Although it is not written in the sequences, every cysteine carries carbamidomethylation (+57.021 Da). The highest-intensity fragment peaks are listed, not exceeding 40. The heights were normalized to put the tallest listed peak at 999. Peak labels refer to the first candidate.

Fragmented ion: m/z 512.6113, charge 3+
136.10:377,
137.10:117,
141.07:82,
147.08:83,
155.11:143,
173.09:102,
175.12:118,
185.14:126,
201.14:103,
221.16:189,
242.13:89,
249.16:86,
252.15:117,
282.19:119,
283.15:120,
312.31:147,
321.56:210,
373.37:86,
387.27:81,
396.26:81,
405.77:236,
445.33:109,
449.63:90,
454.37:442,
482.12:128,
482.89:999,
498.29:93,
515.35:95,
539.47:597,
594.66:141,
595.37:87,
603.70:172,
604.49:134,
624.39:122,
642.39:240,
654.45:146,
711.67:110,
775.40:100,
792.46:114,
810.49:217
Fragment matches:
- 185.14: y1 +R[+10.0083]
- 282.19: y2 +P
- 642.39: y5 +PPR[+10.0083]
- 810.49: y7 +PA
- 405.77: y7²⁺
- 454.37: y8²⁺ +P
- 482.89: y9²⁺ +G
- 539.47: y10²⁺ +L
- 603.70: y11²⁺ +E
- 654.45: y12²⁺ +T
- 711.67: y14²⁺ +GG
- 624.39: y5-H2O
- 792.46: y7-H2O
- 201.14: a4
Matches:
1. GGGGTELGPPAPPR[+10.0083]PR[+10.0083] (high)
Elemental formula: C53[13C]12H106N14[15N]8O20; Error: +0.1 ppm; Matched intensity: 54%; Protein: 7SK snRNA methylphosphate capping enzyme (MEPCE, Q7L2J0); Location: 118-133; Taxon: Homo sapiens; Neutral mass: 1534.812 Da

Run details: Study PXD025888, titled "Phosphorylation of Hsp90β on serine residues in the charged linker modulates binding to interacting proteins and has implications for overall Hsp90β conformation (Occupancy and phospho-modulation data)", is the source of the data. The sample is from Homo sapiens. Which instrument? Orbitrap Fusion. The fragment scans are low resolution (about ±0.5 m/z).